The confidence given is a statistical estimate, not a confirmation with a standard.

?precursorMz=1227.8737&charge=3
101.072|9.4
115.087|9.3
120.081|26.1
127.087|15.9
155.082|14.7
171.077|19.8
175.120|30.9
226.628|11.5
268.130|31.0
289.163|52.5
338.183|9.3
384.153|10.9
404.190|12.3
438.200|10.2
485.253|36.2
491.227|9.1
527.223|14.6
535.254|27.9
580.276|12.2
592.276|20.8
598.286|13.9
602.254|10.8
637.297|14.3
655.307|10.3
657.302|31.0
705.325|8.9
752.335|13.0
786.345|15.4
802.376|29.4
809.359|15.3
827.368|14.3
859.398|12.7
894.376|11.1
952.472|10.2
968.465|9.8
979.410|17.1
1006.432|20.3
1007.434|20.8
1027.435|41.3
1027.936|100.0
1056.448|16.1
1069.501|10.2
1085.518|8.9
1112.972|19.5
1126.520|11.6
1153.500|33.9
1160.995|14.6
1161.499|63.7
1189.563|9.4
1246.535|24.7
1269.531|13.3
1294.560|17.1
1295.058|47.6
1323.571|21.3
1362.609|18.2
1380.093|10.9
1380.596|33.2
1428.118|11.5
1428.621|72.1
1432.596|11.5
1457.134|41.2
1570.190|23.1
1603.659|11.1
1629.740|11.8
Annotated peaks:
175.120  y1 +R
338.183  y2 +Y
485.253  y3 +F
657.302  y5 +GD
786.345  y6 +E
1006.432  y8 +GY
1153.500  y9 +F
1027.435  y19++
1160.995  y22++ +P(ox)PG
1294.560  y25++ +PP(ox)G
1428.118  y28++ +PP(ox)G
602.254  b7
827.368  b10 +PAG
527.223  b6-H2O
752.335  b9-H2O
809.359  b10-H2O
268.130  GPP(ox) internal
438.200  P(ox)GPP(ox)G internal
535.254  PP(ox)GPP(ox)G internal
101.072  imm. Q
120.081  imm. F
1007.434  y8 M+1
1027.936  y19++ M+1
1295.058  y25++ M+1
Proposed sequence: GSQGSQGPAGPP(ox)GPP(ox)GP(ox)PGP(ox)PGPSGGGYDFGYEGDFYR
Confidence in the match: very low
Neutral mass: 3680.599 Da

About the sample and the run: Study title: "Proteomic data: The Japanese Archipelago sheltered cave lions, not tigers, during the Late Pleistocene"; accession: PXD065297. Recorded for this sample: organism: Panthera leo; material: bone; setting: modern museum specimen; extract: ammonium bicarbonate extraction, trypsin digestion. The proteins were cleaved with trypsin. Which instrument and fragmentation? Orbitrap Exploris 480 and HCD.